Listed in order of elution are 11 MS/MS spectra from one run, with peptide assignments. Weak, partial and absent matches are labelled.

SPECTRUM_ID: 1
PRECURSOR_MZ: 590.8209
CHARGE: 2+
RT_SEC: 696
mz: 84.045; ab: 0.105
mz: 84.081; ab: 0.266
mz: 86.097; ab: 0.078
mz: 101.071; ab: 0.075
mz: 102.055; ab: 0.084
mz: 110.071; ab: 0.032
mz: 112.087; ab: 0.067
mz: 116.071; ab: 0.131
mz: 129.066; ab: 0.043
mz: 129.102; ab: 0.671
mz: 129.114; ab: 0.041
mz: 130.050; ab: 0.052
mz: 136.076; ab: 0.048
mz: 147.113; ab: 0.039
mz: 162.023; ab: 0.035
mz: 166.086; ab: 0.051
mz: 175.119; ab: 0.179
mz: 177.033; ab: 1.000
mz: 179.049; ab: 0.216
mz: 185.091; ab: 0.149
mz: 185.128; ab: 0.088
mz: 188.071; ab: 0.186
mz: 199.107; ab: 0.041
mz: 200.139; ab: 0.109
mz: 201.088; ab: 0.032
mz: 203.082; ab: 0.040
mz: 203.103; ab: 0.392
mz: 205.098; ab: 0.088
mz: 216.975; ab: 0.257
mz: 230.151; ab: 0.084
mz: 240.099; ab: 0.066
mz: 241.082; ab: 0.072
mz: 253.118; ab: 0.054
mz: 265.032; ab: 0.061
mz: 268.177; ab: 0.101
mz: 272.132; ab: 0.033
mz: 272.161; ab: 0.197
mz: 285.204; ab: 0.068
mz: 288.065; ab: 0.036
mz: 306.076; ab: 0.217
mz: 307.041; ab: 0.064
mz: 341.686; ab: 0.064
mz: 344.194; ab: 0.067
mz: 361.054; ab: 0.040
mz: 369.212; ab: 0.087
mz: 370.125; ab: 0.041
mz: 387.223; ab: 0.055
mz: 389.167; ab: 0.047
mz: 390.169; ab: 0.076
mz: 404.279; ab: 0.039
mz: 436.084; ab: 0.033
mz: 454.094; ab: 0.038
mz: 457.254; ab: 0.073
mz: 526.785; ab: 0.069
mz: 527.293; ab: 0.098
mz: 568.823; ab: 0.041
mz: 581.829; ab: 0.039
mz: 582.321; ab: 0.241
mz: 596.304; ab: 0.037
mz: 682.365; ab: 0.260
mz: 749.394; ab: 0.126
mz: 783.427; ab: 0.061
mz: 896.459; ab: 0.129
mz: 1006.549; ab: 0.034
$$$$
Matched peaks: y1 = 166.086, y2 = 253.118, y6 = 596.304, b2 = 230.151, b3 = 344.194, immonium Q-NH3 = 84.045, immonium K-NH3 = 84.081, immonium L/I = 86.097, immonium Q = 101.071
Best match: TKNLQGSAKSF
Confidence: 45%
Could also be: none

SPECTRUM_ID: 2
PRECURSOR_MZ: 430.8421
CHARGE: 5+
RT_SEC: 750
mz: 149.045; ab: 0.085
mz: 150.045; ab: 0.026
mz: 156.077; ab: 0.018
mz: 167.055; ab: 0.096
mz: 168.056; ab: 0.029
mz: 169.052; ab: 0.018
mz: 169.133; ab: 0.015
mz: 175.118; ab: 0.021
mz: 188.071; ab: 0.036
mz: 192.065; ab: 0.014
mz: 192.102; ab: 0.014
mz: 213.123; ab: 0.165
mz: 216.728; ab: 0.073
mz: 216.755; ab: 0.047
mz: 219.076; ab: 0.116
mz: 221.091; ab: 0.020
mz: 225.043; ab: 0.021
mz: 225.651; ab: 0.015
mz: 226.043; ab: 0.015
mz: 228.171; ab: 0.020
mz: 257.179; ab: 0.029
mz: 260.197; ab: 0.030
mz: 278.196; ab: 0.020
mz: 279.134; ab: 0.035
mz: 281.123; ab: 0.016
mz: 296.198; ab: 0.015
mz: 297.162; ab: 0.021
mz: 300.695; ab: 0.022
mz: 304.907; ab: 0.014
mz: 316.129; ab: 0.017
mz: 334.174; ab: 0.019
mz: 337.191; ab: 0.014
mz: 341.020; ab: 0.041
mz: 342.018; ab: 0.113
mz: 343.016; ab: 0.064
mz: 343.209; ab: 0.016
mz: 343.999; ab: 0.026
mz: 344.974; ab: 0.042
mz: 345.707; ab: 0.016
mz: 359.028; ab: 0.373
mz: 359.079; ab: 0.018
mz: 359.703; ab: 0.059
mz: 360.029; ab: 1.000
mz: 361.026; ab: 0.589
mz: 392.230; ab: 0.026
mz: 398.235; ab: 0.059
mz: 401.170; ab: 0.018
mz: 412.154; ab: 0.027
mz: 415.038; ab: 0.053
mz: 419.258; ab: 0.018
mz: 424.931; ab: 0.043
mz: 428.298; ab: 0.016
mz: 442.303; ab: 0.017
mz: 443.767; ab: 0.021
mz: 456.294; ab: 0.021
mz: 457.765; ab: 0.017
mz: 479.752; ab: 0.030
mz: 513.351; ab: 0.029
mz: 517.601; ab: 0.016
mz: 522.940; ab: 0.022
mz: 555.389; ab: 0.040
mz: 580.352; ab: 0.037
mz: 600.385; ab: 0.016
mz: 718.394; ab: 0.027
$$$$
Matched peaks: y1 = 175.118, y4 = 513.351, y4^2+ = 257.179, y5 = 600.385, y5^2+ = 300.695, y10^3+ = 398.235, y14^3+ = 522.940, b3 = 343.209, b4 = 456.294, b9^2+ = 479.752, b13^2+ = 718.394, b14^3+ = 517.601, a4 = 428.298
Best match: VRSLKGSDDIRAHDSPKIR
Confidence: 90%
Could also be: none
Share of listed intensity explained: 8%
Bond coverage: 8 of 18
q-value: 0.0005
Protein match: Myofilin (HERILL_LOCUS15006, A0A7R8V4S6)
Location: 26-44

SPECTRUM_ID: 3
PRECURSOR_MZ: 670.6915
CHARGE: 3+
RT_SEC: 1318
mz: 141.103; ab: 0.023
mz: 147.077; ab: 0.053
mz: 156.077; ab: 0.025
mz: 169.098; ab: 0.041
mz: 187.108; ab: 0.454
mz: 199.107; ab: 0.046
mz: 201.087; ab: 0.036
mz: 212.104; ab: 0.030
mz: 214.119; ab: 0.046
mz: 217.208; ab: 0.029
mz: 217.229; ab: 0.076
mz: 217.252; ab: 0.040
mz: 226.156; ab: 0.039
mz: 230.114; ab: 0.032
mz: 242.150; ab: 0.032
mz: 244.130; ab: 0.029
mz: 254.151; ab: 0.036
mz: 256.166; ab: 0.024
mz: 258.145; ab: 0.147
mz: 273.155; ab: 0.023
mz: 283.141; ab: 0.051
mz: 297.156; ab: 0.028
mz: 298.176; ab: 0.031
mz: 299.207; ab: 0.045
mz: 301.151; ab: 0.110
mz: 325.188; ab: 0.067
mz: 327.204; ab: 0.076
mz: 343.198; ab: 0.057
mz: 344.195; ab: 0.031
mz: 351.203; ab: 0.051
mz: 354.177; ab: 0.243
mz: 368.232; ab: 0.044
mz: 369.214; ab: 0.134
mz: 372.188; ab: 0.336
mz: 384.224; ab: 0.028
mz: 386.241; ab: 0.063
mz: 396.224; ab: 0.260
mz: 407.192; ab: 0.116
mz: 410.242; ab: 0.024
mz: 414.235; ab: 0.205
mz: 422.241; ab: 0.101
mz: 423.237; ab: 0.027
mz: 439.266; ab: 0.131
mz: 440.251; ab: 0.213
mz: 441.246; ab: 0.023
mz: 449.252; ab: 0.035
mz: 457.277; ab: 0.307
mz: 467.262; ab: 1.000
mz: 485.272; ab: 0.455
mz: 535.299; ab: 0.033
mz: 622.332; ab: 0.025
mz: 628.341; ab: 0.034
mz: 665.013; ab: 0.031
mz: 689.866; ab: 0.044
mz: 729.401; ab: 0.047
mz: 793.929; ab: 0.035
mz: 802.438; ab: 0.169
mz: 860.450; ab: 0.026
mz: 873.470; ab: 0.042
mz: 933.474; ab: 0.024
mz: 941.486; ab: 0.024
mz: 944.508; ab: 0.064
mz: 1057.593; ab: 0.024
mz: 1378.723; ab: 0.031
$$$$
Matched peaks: y1 = 147.077, y6 = 802.438, y7 = 873.470, y8 = 944.508, y9 = 1057.593, y12 = 1378.723, y12^2+ = 689.866, y14^3+ = 535.299, y16^2+ = 941.486, b3 = 407.192, y14-NH3^2+ = 793.929, prec-NH3^3+ = 665.013
Best match: KYDPKGTYIAAFRKSHQ
Confidence: 90%
Could also be: none
Share of listed intensity explained: 11%
Bond coverage: 8 of 16
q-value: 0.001
Protein match: Uncharacterized protein (HERILL_LOCUS14391, A0A7R8Z055)
Location: 104-120

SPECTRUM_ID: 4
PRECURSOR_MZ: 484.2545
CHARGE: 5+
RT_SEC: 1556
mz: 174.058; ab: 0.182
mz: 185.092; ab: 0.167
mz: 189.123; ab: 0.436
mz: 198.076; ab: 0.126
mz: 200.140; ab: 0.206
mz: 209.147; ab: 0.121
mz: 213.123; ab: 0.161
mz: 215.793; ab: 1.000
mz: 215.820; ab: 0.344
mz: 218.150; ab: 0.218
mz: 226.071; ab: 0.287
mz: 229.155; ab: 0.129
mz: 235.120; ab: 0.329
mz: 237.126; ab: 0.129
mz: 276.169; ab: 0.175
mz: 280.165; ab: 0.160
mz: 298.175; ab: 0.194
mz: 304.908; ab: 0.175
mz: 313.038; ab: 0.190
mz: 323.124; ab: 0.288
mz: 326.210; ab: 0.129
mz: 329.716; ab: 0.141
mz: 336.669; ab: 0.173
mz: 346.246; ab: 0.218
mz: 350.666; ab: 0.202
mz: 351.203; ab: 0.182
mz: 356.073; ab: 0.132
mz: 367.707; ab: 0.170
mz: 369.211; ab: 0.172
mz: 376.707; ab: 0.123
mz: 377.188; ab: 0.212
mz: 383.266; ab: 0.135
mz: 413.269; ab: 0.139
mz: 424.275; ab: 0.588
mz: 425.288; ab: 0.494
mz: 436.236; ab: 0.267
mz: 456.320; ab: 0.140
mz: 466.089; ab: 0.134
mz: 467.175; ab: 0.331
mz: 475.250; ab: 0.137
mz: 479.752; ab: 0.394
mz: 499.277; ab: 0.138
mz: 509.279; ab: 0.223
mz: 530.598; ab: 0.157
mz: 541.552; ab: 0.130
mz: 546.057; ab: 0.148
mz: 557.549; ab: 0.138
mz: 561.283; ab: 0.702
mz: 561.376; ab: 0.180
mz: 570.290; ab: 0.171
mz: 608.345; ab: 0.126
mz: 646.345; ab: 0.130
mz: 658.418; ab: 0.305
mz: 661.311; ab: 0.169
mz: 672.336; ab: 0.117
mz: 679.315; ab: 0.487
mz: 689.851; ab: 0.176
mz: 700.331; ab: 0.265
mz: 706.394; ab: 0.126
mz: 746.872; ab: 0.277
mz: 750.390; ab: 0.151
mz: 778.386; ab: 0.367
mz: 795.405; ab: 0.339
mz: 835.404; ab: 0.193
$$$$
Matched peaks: y2 = 218.150, y3 = 346.246, y5 = 561.376, y6 = 658.418, y6^2+ = 329.716, y11^2+ = 608.345, b1 = 174.058, b5 = 700.331, b5^2+ = 350.666, y2-H2O = 200.140, b6-H2O = 795.405
Best match: [+42.0106]-MFKNHLEM[+15.9949]IGRNETPSKKAK
Confidence: 90%
Could also be: none
Share of listed intensity explained: 16%
Bond coverage: 7 of 19
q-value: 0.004
Protein match: Myofilin (HERILL_LOCUS15006, A0A7R8V4S6)
Location: 1-20

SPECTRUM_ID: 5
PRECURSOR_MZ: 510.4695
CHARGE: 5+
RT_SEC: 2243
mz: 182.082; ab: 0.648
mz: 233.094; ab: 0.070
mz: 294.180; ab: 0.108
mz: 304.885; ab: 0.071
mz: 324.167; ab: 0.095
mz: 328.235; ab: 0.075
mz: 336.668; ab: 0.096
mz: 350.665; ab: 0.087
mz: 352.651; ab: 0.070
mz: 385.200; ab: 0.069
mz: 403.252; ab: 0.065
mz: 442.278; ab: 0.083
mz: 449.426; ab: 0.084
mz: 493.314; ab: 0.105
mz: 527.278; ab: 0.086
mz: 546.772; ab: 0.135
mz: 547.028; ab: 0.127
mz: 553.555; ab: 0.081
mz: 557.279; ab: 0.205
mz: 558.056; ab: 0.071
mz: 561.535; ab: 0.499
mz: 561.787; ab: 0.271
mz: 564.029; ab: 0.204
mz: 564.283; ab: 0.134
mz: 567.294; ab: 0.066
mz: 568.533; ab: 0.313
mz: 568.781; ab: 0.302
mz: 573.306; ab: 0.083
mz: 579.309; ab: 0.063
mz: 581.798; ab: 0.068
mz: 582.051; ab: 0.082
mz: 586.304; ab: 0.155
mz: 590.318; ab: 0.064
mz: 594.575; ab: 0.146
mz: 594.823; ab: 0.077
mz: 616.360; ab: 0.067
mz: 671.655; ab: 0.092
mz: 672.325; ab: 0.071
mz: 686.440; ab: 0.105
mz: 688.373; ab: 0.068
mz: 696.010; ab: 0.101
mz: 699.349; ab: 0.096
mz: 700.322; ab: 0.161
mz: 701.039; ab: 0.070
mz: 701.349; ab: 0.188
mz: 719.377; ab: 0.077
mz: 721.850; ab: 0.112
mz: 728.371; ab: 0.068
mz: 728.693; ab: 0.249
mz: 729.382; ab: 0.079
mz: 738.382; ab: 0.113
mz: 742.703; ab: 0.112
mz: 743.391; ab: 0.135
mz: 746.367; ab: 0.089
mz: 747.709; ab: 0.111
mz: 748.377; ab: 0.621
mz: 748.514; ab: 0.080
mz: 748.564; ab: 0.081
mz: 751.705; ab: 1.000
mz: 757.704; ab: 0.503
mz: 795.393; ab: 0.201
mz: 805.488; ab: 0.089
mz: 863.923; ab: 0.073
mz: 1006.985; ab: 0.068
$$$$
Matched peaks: y2 = 294.180, y4 = 493.314, y7 = 805.488, y7^2+ = 403.252, y15^3+ = 579.309, y19^3+ = 743.391, b5 = 700.322, b5^2+ = 350.665, b18^3+ = 728.693, b6-H2O = 795.393, b12-H2O^2+ = 748.377, a5 = 672.325
Best match: [+42.0106]-MFKNHLEMIGRNETPSKKAKF
Confidence: 90%
Could also be: none
Share of listed intensity explained: 20%
Bond coverage: 7 of 20
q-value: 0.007
Protein match: Myofilin (HERILL_LOCUS15006, A0A7R8V4S6)
Location: 1-21

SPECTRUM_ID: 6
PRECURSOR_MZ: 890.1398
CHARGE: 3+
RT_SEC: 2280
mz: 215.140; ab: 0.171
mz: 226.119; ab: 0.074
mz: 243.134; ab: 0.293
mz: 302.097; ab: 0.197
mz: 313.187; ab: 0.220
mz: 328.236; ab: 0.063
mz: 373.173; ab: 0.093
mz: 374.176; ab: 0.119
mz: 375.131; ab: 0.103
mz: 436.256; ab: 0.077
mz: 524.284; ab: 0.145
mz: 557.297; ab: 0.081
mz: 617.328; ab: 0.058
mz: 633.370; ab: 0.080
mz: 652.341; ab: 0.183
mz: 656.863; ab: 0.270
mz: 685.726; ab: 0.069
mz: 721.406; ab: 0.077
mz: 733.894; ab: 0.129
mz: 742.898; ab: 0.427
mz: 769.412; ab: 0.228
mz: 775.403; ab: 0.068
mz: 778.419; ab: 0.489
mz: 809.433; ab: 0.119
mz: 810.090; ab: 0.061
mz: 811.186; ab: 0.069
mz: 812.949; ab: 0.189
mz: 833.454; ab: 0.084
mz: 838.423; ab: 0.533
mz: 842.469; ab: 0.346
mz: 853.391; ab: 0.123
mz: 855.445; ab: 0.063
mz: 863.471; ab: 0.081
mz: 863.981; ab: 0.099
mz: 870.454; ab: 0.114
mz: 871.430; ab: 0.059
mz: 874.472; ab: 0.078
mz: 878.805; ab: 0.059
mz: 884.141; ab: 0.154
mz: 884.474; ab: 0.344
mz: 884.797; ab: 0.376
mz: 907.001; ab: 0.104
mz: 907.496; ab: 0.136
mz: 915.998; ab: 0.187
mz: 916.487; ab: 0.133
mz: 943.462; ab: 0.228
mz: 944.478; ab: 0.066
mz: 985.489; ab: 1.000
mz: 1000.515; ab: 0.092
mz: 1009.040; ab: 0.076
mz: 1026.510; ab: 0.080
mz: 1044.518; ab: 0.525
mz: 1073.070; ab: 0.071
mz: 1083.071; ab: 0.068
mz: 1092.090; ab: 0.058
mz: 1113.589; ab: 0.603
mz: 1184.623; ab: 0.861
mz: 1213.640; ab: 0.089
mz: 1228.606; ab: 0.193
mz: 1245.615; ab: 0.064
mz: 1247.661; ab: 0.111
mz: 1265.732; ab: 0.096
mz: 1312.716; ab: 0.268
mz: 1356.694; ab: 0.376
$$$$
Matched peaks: y4 = 524.284, y5 = 652.341, y6 = 838.423, y7 = 985.489, y8 = 1113.589, y8^2+ = 557.297, y9 = 1184.623, y10 = 1312.716, y10^2+ = 656.863, y13^2+ = 812.949, y14^2+ = 863.471, y20^2+ = 1213.640, y20^3+ = 809.433, b2 = 243.134, b3 = 374.176, b8 = 943.462, b9 = 1044.518, b11 = 1228.606, b12 = 1356.694, b13^2+ = 742.898, b14^2+ = 778.419, b15^2+ = 842.469, b16^2+ = 915.998, b17^2+ = 1009.040, b18^2+ = 1073.070, b21^2+ = 1247.661, y18-NH3^2+ = 1083.071, b9-H2O = 1026.510, b13-H2O^2+ = 733.894, b14-H2O^2+ = 769.412, b15-H2O^2+ = 833.454, b16-H2O^2+ = 907.001, b16-NH3^2+ = 907.496, b17-NH3^2+ = 1000.515, a2 = 215.140, prec-H2O^3+ = 884.141, prec-NH3^3+ = 884.474, int PSK = 313.187, int KKA = 328.236, y14^2+ 13C = 863.981
Best match: LEMIGRNETPSKKAKFWQSYVR
Confidence: 99%
Could also be: none
Share of listed intensity explained: 81%
Bond coverage: 13 of 21
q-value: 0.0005
Protein match: Myofilin (HERILL_LOCUS15006, A0A7R8V4S6)
Location: 6-27

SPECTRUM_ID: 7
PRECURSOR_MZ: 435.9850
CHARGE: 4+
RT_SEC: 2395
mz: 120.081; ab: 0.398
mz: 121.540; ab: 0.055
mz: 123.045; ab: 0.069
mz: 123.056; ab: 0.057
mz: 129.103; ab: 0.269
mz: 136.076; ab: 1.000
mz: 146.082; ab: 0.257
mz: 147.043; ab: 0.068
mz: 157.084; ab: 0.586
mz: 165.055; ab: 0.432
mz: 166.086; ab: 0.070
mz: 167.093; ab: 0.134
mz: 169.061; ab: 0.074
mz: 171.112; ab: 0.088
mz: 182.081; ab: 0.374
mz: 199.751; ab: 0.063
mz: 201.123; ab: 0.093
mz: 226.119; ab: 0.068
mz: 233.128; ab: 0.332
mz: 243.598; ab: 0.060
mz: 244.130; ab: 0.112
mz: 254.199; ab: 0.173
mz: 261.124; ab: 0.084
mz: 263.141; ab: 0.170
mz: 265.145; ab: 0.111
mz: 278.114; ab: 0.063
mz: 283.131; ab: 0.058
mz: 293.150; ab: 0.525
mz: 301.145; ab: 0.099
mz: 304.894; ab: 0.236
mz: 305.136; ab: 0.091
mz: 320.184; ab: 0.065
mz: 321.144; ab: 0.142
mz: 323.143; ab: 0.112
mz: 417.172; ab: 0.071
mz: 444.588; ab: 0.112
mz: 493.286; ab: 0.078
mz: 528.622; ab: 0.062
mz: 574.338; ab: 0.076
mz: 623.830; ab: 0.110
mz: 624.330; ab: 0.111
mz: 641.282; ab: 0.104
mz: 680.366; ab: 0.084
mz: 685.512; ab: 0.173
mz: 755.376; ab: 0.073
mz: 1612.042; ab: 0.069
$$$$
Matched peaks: y1 = 182.081, y2 = 283.131, b3 = 323.143, b6 = 641.282, b6^2+ = 321.144, b12^2+ = 623.830, b13^2+ = 680.366, b2-NH3 = 169.061, b3-H2O = 305.136, immonium F = 120.081, immonium Y = 136.076, b12^2+ 13C = 624.330
Best match: GQHFGNLAKVHGIVTY
Confidence: 90%
Could also be: none
Share of listed intensity explained: 34%
Bond coverage: 6 of 15
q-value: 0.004
Protein match: Cytochrome b-c1 complex subunit 8 (HERILL_LOCUS4483, A0A7R8YT69)
Location: 9-24

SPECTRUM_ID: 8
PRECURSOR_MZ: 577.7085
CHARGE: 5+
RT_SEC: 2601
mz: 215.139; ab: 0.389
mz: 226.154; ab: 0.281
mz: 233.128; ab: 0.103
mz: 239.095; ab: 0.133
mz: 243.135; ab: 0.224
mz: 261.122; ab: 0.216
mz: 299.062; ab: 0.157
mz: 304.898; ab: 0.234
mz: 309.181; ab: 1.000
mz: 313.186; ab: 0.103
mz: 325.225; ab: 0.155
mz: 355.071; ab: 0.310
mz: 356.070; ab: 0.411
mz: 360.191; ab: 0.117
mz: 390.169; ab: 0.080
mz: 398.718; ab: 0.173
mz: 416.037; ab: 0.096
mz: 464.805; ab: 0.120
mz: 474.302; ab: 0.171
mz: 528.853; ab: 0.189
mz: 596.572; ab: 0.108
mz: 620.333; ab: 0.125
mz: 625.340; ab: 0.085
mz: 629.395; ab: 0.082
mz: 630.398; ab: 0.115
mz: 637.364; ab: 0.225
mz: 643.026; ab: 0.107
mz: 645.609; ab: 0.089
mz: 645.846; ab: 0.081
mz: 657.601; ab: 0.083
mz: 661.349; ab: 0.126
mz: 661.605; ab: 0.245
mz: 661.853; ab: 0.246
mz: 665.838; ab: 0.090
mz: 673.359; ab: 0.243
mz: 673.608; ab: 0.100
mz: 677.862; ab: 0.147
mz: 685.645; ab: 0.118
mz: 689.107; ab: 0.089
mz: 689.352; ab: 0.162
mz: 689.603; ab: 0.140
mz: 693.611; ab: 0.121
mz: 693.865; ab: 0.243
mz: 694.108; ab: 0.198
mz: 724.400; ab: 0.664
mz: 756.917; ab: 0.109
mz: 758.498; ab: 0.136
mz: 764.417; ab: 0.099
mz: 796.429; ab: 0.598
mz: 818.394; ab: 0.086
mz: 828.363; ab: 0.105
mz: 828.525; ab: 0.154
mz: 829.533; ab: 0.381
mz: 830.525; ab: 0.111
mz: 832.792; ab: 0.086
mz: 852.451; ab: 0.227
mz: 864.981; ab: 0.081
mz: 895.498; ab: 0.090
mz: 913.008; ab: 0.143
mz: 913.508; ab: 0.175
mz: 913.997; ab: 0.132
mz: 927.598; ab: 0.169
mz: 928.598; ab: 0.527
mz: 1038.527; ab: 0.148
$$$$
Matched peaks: y4 = 474.302, y5 = 637.364, y6 = 724.400, y7 = 852.451, y8 = 1038.527, y12^2+ = 756.917, y15^2+ = 913.008, b2 = 243.135, b3 = 390.169, y5-NH3 = 620.333, a2 = 215.139, int PSK = 313.186, y15^2+ 13C = 913.508
Best match: LEM[+15.9949]IGRNETPSKKAKFWQSYVRSL
Confidence: 90%
Could also be: none
Share of listed intensity explained: 23%
Bond coverage: 9 of 23
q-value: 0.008
Protein match: Myofilin (HERILL_LOCUS15006, A0A7R8V4S6)
Location: 6-29

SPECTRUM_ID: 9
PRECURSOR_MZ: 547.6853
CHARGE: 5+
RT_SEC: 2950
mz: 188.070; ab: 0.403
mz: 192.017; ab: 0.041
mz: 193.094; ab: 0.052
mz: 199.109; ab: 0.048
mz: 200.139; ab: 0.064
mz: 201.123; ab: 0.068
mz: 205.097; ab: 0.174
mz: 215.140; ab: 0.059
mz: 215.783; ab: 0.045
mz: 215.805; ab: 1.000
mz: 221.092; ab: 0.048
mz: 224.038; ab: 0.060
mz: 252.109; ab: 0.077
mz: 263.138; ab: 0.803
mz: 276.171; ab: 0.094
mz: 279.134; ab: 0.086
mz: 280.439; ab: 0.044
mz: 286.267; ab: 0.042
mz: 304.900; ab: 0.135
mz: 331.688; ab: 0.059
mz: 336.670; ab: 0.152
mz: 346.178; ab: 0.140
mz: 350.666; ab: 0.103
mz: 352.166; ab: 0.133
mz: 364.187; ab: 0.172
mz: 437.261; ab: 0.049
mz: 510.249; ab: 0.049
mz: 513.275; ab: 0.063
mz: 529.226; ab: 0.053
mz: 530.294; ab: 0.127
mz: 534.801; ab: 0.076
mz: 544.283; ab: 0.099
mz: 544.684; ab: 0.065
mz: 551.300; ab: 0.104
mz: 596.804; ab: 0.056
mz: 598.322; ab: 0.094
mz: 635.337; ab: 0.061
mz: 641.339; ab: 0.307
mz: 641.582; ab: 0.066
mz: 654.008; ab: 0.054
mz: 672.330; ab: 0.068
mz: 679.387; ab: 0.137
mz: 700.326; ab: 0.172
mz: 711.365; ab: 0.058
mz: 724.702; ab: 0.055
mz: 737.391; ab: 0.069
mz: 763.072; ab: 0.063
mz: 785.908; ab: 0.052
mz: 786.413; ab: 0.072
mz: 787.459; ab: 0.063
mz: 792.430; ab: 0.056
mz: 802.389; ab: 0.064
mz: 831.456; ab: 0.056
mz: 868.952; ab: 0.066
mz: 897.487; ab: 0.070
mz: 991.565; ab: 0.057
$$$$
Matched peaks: y1 = 205.097, y2 = 352.166, y4 = 551.300, y5 = 679.387, y8 = 991.565, y14^2+ = 831.456, y15^3+ = 598.322, y16^3+ = 641.339, b5 = 700.326, b5^2+ = 350.666, y5-NH3^2+ = 331.688, y12-H2O^2+ = 737.391, a5 = 672.330, prec-NH3^5+ = 544.283
Best match: [+42.0106]-MFKNHLEMIGRNETPSKKAKFW
Confidence: 90%
Could also be: none
Share of listed intensity explained: 25%
Bond coverage: 9 of 21
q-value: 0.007
Protein match: Myofilin (HERILL_LOCUS15006, A0A7R8V4S6)
Location: 1-22

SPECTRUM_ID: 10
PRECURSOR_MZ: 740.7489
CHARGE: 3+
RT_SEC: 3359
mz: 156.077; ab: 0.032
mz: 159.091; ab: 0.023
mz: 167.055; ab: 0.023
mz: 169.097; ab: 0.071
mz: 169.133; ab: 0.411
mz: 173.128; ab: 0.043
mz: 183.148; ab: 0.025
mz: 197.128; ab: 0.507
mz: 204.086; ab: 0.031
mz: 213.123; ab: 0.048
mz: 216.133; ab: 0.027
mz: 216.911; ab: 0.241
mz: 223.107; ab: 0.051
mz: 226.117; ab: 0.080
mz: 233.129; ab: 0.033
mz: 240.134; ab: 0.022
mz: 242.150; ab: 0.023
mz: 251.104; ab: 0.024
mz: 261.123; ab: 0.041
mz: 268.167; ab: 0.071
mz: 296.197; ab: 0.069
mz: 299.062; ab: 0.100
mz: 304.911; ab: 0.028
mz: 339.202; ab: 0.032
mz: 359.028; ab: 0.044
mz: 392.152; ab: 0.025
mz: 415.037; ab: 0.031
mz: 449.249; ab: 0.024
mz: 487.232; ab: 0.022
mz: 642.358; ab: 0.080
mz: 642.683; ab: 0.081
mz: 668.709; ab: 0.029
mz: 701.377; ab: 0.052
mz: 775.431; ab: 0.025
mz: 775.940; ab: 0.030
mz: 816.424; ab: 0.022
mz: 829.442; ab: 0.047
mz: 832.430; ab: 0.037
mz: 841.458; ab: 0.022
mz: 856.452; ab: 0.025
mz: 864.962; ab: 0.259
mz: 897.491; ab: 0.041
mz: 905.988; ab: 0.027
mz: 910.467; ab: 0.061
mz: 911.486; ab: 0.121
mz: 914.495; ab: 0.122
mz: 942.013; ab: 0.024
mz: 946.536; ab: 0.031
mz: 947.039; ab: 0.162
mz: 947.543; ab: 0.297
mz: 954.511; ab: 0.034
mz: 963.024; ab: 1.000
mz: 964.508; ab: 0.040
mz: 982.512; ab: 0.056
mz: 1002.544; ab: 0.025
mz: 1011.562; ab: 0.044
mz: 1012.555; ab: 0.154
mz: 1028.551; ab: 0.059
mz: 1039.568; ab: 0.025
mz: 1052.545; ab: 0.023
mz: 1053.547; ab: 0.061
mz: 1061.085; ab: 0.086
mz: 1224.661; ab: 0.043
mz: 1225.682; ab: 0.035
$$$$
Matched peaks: y7 = 832.430, y9 = 1028.551, y11 = 1224.661, y14^2+ = 829.442, y15^2+ = 864.962, y16^2+ = 914.495, y17^2+ = 963.024, y18^2+ = 1012.555, y19^2+ = 1061.085, b2 = 197.128, b3 = 296.197, y2-H2O = 261.123, y15-NH3^2+ = 856.452, y16-NH3^2+ = 905.988, y17-NH3^2+ = 954.511, a2 = 169.133, int PVA = 268.167
Best match: VPVPVAYNRPVPVSVNRPYP
Confidence: 90%
Could also be: none
Share of listed intensity explained: 55%
Bond coverage: 9 of 19
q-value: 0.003
Protein match: Uncharacterized protein (HERILL_LOCUS8684, A0A7R8URU7)
Location: 373-392

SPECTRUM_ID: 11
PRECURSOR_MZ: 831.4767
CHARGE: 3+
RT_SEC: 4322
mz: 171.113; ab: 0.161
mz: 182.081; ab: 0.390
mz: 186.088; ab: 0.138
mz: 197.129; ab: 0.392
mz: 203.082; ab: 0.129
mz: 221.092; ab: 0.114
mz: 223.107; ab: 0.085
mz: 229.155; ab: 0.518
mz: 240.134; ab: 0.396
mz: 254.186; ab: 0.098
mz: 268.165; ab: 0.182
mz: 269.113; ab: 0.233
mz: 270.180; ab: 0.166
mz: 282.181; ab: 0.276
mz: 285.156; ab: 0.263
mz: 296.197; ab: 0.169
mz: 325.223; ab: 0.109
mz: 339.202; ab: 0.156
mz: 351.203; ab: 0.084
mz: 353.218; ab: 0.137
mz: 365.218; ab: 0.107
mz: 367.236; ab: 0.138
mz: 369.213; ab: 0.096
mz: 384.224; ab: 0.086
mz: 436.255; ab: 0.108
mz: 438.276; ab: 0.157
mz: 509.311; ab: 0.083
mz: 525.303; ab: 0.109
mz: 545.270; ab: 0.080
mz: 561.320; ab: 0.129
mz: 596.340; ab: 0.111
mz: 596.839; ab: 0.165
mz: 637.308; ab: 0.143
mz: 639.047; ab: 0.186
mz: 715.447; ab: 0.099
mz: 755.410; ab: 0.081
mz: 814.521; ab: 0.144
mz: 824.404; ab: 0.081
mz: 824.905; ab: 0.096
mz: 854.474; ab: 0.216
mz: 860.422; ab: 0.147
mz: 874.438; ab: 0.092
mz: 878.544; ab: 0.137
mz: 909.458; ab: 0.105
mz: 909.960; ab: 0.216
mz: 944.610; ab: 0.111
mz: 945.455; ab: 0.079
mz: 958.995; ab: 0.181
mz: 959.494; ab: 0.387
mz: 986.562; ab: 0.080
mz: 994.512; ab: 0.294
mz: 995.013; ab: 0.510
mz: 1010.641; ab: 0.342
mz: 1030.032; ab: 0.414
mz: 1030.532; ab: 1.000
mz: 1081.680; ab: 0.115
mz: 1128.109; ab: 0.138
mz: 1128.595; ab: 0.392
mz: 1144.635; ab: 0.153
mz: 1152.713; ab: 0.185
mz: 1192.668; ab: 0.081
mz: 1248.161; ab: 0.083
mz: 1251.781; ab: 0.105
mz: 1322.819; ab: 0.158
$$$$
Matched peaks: nothing assigned
Best match: no peptide assigned

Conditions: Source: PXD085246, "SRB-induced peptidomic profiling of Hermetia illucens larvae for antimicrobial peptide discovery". The biological source of the sample is Hermetia illucens. Whole larvae collected 24 h after injection were ground in liquid nitrogen and lysed in 8 M urea with protease inhibitor, sonicated and centrifuged; peptides were collected by ultrafiltration and analysed by EASY-nLC 1200 nanoLC-MS/MS on a Q Exactive HF-X. The sample: material: whole larvae; time: fifth-instar larvae, 24 h after challenge; treatment: untreated control; extract: 8 M urea lysate, ultrafiltration filtrate (peptides). Enzyme: none (no digestion step). The measurements used Q Exactive HF-X as the mass spectrometer and HCD for fragmentation.